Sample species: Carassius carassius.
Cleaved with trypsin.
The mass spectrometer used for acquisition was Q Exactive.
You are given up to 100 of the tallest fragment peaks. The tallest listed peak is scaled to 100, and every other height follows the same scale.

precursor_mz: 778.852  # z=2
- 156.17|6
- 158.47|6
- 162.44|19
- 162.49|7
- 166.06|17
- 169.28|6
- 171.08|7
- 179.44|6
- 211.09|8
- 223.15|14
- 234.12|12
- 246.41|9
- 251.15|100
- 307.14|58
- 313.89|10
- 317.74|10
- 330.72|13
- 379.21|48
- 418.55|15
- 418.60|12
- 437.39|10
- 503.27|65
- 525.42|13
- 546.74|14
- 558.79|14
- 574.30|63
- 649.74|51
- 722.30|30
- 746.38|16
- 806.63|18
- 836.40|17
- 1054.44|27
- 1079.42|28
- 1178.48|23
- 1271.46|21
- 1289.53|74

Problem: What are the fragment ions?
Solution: 223.15 is a2, 251.15 is b2, 307.14 is y2, 379.21 is b3, 503.27 is y4, 574.30 is y5, 722.30 is y11^2+, 836.40 is y7, 1054.44 is b8, 1079.42 is y8, 1289.53 is y10-NH3

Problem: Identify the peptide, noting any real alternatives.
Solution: LHQVY(+79.97)FDAPVC(+57.02)K, 99%

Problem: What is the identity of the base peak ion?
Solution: For m/z 251.15, the assignment is b2: the first 2 residues (LH), charge 1+.

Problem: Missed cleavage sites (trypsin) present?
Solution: None present.

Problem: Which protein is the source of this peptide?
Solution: Synaptophysin (LOC113107668, A0A6P6PY93, Carassius auratus), residues 71 to 82.